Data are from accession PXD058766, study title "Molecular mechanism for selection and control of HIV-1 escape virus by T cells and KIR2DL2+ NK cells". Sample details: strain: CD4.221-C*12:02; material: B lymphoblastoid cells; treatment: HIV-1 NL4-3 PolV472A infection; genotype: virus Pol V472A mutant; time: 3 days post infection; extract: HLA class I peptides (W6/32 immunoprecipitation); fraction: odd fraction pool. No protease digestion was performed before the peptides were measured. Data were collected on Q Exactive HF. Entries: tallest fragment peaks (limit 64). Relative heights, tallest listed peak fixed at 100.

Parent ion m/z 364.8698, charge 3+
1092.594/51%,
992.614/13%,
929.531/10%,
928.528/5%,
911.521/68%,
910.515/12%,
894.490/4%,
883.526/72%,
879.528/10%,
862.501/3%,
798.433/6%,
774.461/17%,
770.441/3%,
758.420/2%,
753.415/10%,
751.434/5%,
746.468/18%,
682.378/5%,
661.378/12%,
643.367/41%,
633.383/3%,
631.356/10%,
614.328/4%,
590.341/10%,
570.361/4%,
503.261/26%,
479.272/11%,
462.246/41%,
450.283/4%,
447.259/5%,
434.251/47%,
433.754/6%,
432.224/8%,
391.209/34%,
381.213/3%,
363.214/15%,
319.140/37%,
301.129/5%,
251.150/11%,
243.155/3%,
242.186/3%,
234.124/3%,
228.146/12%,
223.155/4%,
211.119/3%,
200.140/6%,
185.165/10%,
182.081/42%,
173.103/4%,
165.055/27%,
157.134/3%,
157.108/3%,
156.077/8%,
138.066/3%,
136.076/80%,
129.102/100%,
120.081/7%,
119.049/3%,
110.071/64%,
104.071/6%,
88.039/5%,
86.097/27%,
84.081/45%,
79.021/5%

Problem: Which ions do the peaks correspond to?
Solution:
| m/z | ion |
|---|---|
| 84.081 | Imm-K-NH3 |
| 86.097 | Imm-L/I |
| 110.071 | Imm-H |
| 136.076 | Imm-Y |
| 182.081 | y1 |
| 200.140 | AK internal |
| 211.119 | b2-NH3 |
| 223.155 | LH-CO internal |
| 228.146 | b2 |
| 251.150 | LH internal |
| 301.129 | y2-H2O |
| 319.140 | y2 |
| 363.214 | a3 |
| 391.209 | b3 |
| 432.224 | y3 |
| 434.251 | a4 |
| 447.259 | b8-H2O++ |
| 450.283 | KALH internal |
| 462.246 | b4 |
| 503.261 | y4 |
| 590.341 | b5 |
| 614.328 | y5-NH3 |
| 631.356 | y5 |
| 633.383 | a6 |
| 643.367 | b6-H2O |
| 661.378 | b6 |
| 746.468 | a7 |
| 774.461 | b7 |
| 883.526 | a8 |
| 894.490 | b8-NH3 |
| 911.521 | b8 |
| 1092.594 | p |

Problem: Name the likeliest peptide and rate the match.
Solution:
1. RAYAKALHY: 99%
Likely interfering peptide: VLKEKIAKY (3+), giving y3 381.213, y6 751.434, y7 879.528, y8 992.614